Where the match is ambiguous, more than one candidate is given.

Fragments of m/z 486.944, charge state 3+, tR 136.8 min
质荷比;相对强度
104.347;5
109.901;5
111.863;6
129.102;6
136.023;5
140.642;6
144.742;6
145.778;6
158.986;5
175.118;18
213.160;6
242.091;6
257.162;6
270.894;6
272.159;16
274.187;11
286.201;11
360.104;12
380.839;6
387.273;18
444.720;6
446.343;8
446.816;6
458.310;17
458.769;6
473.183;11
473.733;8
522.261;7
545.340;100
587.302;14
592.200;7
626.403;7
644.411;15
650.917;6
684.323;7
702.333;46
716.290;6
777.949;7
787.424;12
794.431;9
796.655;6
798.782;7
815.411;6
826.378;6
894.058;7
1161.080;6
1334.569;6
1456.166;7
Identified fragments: 175.118 is y(1) +R, 274.187 is y(2) +V, 387.273 is y(3) +L, 458.310 is y(4) +A, 545.340 is y(5) +S, 644.411 is y(6) +V, 587.302 is b(5), 702.333 is b(6) +D, 815.411 is b(7) +L, 257.162 is y(2)-NH3, 626.403 is y(6)-H2O, 684.323 is b(6)-H2O, 787.424 is a(7), 213.160 is internal LV, 272.159 is internal SAL, 360.104 is internal EDD
Proposed sequence: KTIEDDLVSALVR
Estimated confidence: confident
Modifications: none
Calculated monoisotopic mass: 1457.8090 Da
Explained intensity: 60%
Backbone bonds with an ion: 8 of 12
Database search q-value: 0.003
Protein match: Pseudouridylate synthase 1 homolog (PUS1, Q9Y606)
Observed mass: 1457.810 Da

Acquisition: The analysed material came from Homo sapiens. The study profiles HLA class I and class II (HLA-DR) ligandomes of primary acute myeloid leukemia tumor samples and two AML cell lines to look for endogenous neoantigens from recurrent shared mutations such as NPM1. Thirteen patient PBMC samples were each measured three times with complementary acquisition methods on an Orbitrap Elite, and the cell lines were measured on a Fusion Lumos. Sample details: material: peripheral blood mononuclear cells; clinical group: acute myeloid leukemia; extract: HLA-bound peptides (immunoprecipitation). Prep note: protease digestion skipped. Tandem mass spectra were obtained by HCD.